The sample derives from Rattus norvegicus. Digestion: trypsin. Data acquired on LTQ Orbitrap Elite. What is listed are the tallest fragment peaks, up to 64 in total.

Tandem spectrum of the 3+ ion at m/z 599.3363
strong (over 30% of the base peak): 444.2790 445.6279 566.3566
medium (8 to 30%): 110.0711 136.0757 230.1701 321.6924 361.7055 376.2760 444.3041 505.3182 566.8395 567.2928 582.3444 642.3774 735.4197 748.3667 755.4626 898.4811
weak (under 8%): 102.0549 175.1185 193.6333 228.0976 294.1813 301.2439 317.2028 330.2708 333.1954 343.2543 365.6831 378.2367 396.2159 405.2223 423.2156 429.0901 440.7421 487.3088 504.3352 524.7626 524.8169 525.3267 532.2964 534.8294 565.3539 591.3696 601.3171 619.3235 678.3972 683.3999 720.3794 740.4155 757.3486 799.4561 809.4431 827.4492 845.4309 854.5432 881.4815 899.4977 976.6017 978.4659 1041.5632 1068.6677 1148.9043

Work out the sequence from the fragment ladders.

For precursor m/z 599.3363 and charge 3+: neutral mass 1794.987 Da.

Here is the y series, read from the C-terminus and starting from water plus a proton (19.018):
y1 376.2760: +357.2582 = K(+229.16)
y2 505.3182: +129.0422 = E
y3 642.3774: +137.0592 = H
y4 755.4626: +113.0852 = L/I
y5 854.5432: +99.0806 = V
Between the last y ion and the whole peptide (MH+): 941.45 = unidentified residues

Starting from a proton (1.007), the b series reads from the N-terminus:
b1 317.2028: +316.1955 = S with the terminal +229.16
b3 532.2964: +215.0936 = tentatively N + T, or Q + S, order unknown
b4 619.3235: +87.0271 = S
b5 748.3667: +129.0432 = E
b6 845.4309: +97.0642 = P

Joining the ladders at b 845.4309 and y 854.5432: 97.03 = P

That gives (+229.16)-S<215.0936>SEPPVLHEK(+229.16); these steps do not settle the rest. I and L are not distinguished.

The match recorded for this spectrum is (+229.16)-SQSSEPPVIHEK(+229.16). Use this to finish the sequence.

215.0936 = QS (calculated 215.091)
Whole peptide: calculated 1794.988 Da, measured 1794.987.

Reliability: secure, 99%
Peak labels:
  748.3667 b5
  230.1701 whole tag
  376.2760 y1
  642.3774 y3
  505.3182 y2
  321.6924 y3^2
  110.0711 H immonium
  755.4626 y4
  317.2028 b1
  619.3235 b4
  740.4155 y11^2
  524.8169 y7^2
  532.2964 b3
  487.3088 y2-18
  102.0549 E immonium
  845.4309 b6
  854.5432 y5
  378.2367 y4^2
  601.3171 b4-18
  294.1813 int PPV